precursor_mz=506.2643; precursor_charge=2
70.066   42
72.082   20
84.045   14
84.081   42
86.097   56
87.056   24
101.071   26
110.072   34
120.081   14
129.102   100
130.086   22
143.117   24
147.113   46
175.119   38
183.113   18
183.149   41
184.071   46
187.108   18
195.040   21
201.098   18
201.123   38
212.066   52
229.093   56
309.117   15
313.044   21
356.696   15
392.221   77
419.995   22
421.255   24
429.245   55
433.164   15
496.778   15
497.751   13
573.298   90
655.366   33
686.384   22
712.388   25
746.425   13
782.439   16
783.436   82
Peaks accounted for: 147.113 (y1), 429.245 (y5), 573.298 (y7), 686.384 (y8), 783.436 (y9), 392.221 (y9^2), 229.093 (b2), 129.102 (y1-H2O), 130.086 (y1-NH3), 187.108 (y2-NH3), 212.066 (b2-NH3), 309.117 (b3-NH3), 87.056 (a1), 201.098 (a2), 497.751 (prec-NH3^2), 70.066 (Imm-P), 84.081 (Imm-K-NH3), 86.097 (Imm-L/I)
Rank 1: NNPIGSPGAGK
Estimated probability: 0.99
Intensity explained: 61% | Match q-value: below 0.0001 | Protein: ATP-binding cassette sub-family D member 3 (A0A7M7QAV7) | Precursor neutral mass: 1010.514 Da | Stretches of unproven order: G5-S6, P7-G10

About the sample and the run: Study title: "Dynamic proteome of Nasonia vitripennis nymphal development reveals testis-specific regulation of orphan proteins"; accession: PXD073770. The sample is from Nasonia vitripennis. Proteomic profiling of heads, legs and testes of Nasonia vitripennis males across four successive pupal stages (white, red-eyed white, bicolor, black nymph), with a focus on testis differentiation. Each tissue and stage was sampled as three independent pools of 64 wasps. Protein cleavage by trypsin. Run on Q Exactive HF.